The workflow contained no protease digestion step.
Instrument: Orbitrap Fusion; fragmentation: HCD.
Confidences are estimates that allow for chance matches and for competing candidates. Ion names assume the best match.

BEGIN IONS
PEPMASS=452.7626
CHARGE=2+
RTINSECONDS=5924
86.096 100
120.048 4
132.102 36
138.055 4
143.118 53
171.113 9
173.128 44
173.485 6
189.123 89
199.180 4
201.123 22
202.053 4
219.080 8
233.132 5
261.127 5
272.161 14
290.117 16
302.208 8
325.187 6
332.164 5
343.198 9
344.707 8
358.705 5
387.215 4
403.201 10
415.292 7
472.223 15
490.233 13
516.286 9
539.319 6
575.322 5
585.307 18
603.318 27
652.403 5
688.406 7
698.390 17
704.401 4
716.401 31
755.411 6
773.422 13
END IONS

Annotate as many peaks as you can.
y1 +I (132.10), y2 +G (189.12), y3 +I (302.21), y4 +L (415.29), y7 +AAM[+15.9949] (704.40), b2 +SL (201.12), b3 +A (272.16), b4 +A (343.20), b5 +M[+15.9949] (490.23), b6 +L (603.32), b7 +I (716.40), b8 +G (773.42), y2-H2O (171.11), b4-H2O (325.19), b5-H2O (472.22), b6-CH4SO (539.32), b6-H2O (585.31), b7-CH4SO (652.40), b7-H2O (698.39), b8-H2O (755.41), a2 (173.13), a6 (575.32), a7 (688.41), internal AM[+15.9949] (219.08), internal M[+15.9949]L-CO (233.13), internal M[+15.9949]L (261.13), internal AAM[+15.9949] (290.12), internal AM[+15.9949]L (332.16), internal LAAM[+15.9949] (403.20), imm. L/I (86.10)

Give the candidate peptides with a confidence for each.
  SLAAM[+15.9949]LIGI (probable)

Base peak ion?
m/z 86.096, ion imm. L/I, the immonium ion of leucine or isoleucine.